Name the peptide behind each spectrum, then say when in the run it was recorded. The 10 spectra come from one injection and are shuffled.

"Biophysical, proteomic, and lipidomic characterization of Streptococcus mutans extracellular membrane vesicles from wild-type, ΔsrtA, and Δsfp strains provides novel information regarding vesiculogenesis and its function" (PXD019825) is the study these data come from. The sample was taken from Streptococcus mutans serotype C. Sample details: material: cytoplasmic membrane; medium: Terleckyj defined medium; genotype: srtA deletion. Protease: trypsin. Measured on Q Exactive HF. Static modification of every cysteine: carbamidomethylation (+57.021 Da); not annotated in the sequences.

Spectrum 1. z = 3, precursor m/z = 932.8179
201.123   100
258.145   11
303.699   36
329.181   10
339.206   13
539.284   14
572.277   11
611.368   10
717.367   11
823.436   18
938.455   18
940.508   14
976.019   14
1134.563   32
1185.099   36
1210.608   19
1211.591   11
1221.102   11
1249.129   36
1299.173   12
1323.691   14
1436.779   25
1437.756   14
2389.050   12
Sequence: SLVGATGMEASLDKILSGKDGQVTYQK (confident, 99%)
Marked peaks: {"y4": 539.28, "y7": 823.44, "y8": 938.46, "y11": 1210.61, "y12": 1323.69, "y13": 1436.78, "y17++": 940.51, "y18++": 976.02, "y21++": 1134.56, "y22++": 1185.10, "y24++": 1249.13, "b2": 201.12, "b8": 717.37, "y2-NH3": 258.15, "b4-H2O": 339.21, "internal QVT": 329.18}
tR = 88.8 min

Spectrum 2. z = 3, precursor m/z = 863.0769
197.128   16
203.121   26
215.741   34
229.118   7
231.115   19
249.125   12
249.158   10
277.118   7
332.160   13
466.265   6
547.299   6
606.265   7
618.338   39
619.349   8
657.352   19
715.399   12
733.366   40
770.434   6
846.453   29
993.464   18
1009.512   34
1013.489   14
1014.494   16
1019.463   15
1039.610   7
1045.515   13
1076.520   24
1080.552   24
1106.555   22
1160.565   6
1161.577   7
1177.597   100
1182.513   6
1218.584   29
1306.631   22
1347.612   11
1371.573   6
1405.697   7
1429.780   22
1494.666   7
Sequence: FCGQLLADGGYVEPAYIDAMIQR (probable, 90%)
Marked peaks: {"y4": 547.30, "y5": 618.34, "y6": 733.37, "y7": 846.45, "y8": 1009.51, "y9": 1080.55, "y10": 1177.60, "y11": 1306.63, "y12": 1405.70, "b5": 606.27, "b10": 1019.46, "b11": 1182.51, "y10-NH3": 1160.57, "internal VE": 229.12, "internal PAY": 332.16, "y10-NH3 iso1": 1161.58}
tR = 116.9 min

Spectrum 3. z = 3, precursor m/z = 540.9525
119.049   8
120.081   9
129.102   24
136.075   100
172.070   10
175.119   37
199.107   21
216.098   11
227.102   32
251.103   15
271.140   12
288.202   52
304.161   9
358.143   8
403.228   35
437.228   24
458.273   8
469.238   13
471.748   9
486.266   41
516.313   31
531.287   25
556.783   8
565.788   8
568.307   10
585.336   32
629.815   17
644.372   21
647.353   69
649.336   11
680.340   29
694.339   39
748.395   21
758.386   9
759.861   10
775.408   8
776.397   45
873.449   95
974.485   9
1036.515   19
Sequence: SKGNVVYPEMLVER (confident, 98%)
Marked peaks: {"y1": 175.12, "y2": 304.16, "y3": 403.23, "y4": 516.31, "y5": 647.35, "y6": 776.40, "y7": 873.45, "y7++": 437.23, "y8": 1036.52, "b5": 486.27, "b6": 585.34, "b7": 748.40, "b9": 974.49, "y6-H2O": 758.39, "b2-NH3": 199.11, "b5-NH3": 469.24, "b6-NH3": 568.31, "a5": 458.27, "internal GN": 172.07, "internal PE": 227.10, "internal GNV": 271.14, "internal PEM": 358.14, "immonium Y": 136.08}
tR = 52.6 min

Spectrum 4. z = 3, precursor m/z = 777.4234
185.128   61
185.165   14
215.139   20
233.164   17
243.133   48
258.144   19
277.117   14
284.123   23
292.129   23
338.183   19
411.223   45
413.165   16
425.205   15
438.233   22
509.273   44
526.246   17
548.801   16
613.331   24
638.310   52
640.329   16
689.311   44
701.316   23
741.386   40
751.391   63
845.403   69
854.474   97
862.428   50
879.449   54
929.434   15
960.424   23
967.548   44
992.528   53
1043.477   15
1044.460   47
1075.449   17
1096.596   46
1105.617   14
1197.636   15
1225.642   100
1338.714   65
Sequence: VLRDEQLLEELIQLEAYQK (confident, 99%)
Marked peaks: {"y3": 438.23, "y4": 509.27, "y5": 638.31, "y6": 751.39, "y7": 879.45, "y8": 992.53, "y9": 1105.62, "b5": 613.33, "b6": 741.39, "b7": 854.47, "b8": 967.55, "b9": 1096.60, "b9++": 548.80, "b10": 1225.64, "b11": 1338.71, "y2-NH3": 258.14, "y7-NH3": 862.43, "a2": 185.17, "a10": 1197.64, "internal LE-CO": 215.14, "internal LE": 243.13, "internal YQ": 292.13}
tR = 115.5 min

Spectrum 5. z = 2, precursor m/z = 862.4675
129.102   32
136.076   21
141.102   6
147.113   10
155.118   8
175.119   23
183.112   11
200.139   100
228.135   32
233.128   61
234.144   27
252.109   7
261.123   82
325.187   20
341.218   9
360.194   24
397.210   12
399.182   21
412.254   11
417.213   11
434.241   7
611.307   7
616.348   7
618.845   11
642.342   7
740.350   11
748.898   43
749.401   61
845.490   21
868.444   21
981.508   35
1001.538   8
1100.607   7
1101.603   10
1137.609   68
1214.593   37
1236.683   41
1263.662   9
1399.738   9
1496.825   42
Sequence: NLPYVGVLKEDVYSK (confident, 99%)
Marked peaks: {"y1": 147.11, "y2": 234.14, "y3": 397.21, "y5": 611.31, "y6": 740.35, "y7": 868.44, "y8": 981.51, "y10": 1137.61, "y11": 1236.68, "y11++": 618.85, "y12": 1399.74, "y13": 1496.83, "y13++": 748.90, "b2": 228.14, "b3": 325.19, "y1-H2O": 129.10, "a2": 200.14, "internal PY-CO": 233.13, "internal PY": 261.12, "internal PYV": 360.19, "internal PYVG": 417.21, "immonium Y": 136.08, "y13++ iso1": 749.40}
tR = 71.4 min

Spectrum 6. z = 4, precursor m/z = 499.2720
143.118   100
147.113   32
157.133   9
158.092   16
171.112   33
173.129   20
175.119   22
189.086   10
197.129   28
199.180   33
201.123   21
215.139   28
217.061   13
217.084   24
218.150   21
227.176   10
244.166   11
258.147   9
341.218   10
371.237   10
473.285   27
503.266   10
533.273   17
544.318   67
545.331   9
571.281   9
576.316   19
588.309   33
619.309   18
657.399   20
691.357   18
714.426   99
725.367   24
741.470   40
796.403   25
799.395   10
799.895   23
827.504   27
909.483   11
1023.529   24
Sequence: GIILSETEKNLAHDIANR (confident, 99%)
Marked peaks: {"y1": 175.12, "y4": 473.29, "y5": 588.31, "y6": 725.37, "y7": 796.40, "y8": 909.48, "y9": 1023.53, "y10++": 576.32, "y12++": 691.36, "y14++": 799.40, "y14+++": 533.27, "b2": 171.11, "y1-NH3": 158.09, "y5-NH3": 571.28, "y9-H2O++": 503.27, "a2": 143.12, "internal LS-CO": 173.13, "internal II-CO": 199.18, "internal LS": 201.12, "internal II": 227.18}
tR = 66.4 min

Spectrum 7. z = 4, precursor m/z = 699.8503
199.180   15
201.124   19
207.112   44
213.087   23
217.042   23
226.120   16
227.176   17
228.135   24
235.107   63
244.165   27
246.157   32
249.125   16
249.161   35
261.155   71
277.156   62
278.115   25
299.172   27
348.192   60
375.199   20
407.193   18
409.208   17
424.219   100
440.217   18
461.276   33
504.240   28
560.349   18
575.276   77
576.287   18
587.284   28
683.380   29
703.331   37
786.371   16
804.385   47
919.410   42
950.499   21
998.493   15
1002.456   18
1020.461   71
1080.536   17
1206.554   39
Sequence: AYLLVQPDLTFETVSVTDTQAEEAR (probable, 90%)
Marked peaks: {"y2": 246.16, "y3": 375.20, "y4": 504.24, "y5": 575.28, "y6": 703.33, "y7": 804.39, "y8": 919.41, "y9": 1020.46, "y11": 1206.55, "b2": 235.11, "b3": 348.19, "b4": 461.28, "b5": 560.35, "y7-H2O": 786.37, "y9-H2O": 1002.46, "a2": 207.11, "internal LL-CO": 199.18, "internal TV": 201.12, "internal PD": 213.09, "internal QP": 226.12, "internal LL": 227.18, "internal VQ": 228.14, "internal TF": 249.13, "internal YL-CO": 249.16, "internal YL": 277.16, "internal VQPD": 440.22}
tR = 112.6 min

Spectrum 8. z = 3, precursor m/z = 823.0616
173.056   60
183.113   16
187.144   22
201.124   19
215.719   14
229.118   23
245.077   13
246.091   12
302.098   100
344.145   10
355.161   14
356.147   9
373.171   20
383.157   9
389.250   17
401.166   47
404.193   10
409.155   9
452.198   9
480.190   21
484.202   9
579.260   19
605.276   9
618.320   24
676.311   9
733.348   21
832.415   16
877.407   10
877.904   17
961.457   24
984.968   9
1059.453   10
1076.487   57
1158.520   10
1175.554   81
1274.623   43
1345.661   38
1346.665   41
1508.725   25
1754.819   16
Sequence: GDEVVTIGGMYAVVDEVDNDNKK (confident, 99%)
Marked peaks: {"y3": 389.25, "y5": 618.32, "y6": 733.35, "y7": 832.42, "y8": 961.46, "y9": 1076.49, "y10": 1175.55, "y11": 1274.62, "y12": 1345.66, "y13": 1508.73, "y16++": 877.41, "b2": 173.06, "b3": 302.10, "b4": 401.17, "y9-NH3": 1059.45, "y10-NH3": 1158.52, "b4-H2O": 383.16, "a4": 373.17, "internal VT-H2O": 183.11, "internal VT": 201.12, "internal EV": 229.12, "internal DE": 245.08, "internal GGM": 246.09, "internal DEV": 344.15, "internal GGMY": 409.16, "y16++ iso1": 877.90, "y12 iso1": 1346.67}
tR = 94.6 min

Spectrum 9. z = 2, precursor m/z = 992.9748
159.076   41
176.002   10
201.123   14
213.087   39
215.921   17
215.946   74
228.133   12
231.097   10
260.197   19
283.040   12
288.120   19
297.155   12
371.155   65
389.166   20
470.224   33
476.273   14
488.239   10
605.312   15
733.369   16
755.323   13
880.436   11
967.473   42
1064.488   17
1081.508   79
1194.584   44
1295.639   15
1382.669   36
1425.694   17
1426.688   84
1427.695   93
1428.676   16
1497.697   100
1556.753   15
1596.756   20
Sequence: SAETVDSTINSFQETDLK (confident, 99%)
Marked peaks: {"y2": 260.20, "y4": 476.27, "y5": 605.31, "y6": 733.37, "y7": 880.44, "y8": 967.47, "y9": 1081.51, "y10": 1194.58, "y11": 1295.64, "y12": 1382.67, "y13": 1497.70, "y14": 1596.76, "b2": 159.08, "b3": 288.12, "b4": 389.17, "b5": 488.24, "y9-NH3": 1064.49, "b4-H2O": 371.16, "b5-H2O": 470.22, "internal TV": 201.12, "internal ET-H2O": 213.09, "internal IN": 228.13, "internal ET": 231.10}
tR = 73.0 min

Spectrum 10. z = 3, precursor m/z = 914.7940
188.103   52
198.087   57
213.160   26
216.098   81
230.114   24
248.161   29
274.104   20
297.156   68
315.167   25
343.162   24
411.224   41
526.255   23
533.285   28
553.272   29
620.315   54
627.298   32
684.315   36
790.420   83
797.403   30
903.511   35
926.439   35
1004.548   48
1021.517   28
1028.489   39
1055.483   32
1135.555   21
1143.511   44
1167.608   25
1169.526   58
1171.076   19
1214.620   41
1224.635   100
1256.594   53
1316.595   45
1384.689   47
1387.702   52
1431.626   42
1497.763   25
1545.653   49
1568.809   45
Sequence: NTVSADLTSDGIALKLDSNTVTDYTK (confident, 99%)
Marked peaks: {"y2": 248.16, "y3": 411.22, "y4": 526.26, "y5": 627.30, "y9": 1028.49, "y10": 1143.51, "y11": 1256.59, "y12": 1384.69, "y13": 1497.76, "y14": 1568.81, "y19++": 1021.52, "y21++": 1135.56, "y22++": 1171.08, "y23++": 1214.62, "b2": 216.10, "b3": 315.17, "b2-H2O": 198.09, "b3-H2O": 297.16, "b7-NH3": 684.32, "a2": 188.10, "internal SAD": 274.10}
Apparently also in the isolation window: LVTQYGYTLGISPNFR (2+, m/z 914.98): b2 213.16, y4 533.29, y5 620.32, y7 790.42, y9 1004.55, y10 1167.61, y11 1224.64, y12 1387.70
tR = 88.6 min